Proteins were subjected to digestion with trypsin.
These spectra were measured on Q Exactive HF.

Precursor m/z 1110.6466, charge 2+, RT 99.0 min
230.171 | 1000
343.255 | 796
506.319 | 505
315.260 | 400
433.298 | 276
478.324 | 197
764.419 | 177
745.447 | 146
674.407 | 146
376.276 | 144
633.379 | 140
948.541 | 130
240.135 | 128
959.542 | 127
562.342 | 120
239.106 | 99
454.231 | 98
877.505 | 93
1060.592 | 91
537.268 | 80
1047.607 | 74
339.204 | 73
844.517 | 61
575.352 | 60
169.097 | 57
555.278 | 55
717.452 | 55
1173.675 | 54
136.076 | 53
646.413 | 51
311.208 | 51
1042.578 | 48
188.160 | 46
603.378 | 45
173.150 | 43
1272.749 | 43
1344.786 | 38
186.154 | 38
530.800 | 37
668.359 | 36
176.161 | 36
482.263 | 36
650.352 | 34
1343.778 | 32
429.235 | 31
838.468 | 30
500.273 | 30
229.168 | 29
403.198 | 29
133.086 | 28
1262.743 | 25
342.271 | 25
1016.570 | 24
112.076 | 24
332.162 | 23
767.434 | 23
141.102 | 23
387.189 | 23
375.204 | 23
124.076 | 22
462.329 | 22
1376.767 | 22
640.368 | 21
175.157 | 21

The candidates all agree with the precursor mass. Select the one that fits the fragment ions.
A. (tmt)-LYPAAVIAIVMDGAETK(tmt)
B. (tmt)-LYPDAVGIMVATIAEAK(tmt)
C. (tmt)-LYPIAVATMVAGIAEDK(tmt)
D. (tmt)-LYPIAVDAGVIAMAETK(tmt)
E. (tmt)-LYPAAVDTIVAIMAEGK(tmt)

E, i.e. (tmt)-LYPAAVDTIVAIMAEGK(tmt). b and y ions matched in the spectrum: 8 for A, 4 for B, 4 for C, 4 for D and 20 for E.

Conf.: near certain, 99%
Assigned peaks:
136.08	immonium Y
141.10	int(PA-CO)
169.10	int(PA)
230.17	tag ion
240.14	int(PAA)
315.26	a1
332.16	int(YPA)
339.20	int(PAAV)
343.26	b1
376.28	y1
387.19	int(AVDT)
403.20	int(YPAA)
429.24	int(VDTI)
433.30	y2
454.23	int(PAAVD)
478.32	a2
506.32	b2
555.28	int(PAAVDT)
562.34	y3
603.38	b3
633.38	y4
646.41	a4
674.41	b4
717.45	a5
745.45	b5
764.42	y5
844.52	b6
877.51	y6
948.54	y7
959.54	b7
1042.58	b8-H2O
1047.61	y8
1060.59	b8
1173.68	b9
1272.75	b10
1343.78	b11
1344.79	b11 13C
1376.77	y11